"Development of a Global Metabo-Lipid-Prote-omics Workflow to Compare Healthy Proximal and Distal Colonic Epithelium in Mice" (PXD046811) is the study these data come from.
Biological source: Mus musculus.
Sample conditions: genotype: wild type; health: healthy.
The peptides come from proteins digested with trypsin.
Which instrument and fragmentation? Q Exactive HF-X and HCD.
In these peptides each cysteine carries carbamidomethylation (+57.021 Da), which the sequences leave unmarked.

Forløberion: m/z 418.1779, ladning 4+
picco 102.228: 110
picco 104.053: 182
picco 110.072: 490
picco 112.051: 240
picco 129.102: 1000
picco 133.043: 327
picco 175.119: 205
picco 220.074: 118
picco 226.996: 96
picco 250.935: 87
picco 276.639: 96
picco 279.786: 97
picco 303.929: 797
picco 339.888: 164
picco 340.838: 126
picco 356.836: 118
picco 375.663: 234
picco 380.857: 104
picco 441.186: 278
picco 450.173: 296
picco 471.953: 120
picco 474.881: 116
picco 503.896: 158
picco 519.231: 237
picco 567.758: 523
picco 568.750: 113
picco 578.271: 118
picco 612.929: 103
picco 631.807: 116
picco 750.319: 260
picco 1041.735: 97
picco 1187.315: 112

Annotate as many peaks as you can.
y1 (175.119), y3 (450.173), y4 (578.271), y6 (750.319), y6^2+ (375.663), y7^2+ (441.186), y9^2+ (519.231), y10^2+ (567.758), y11^2+ (631.807), y12^3+ (474.881), y13^3+ (503.896), a1 (133.043), a2 (220.074), imm(M) (104.053)

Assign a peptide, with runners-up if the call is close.
CSCKPGVMGDKCDR (99%)

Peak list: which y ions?
y1, y3, y4, y6, y7, y9, y10, y11, y12 and y13.

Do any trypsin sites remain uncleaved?
Yes; the enzyme missed 1, after K11.

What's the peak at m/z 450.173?
m/z 450.173 represents y3, namely the last 3 residues (CDR), charge 1+.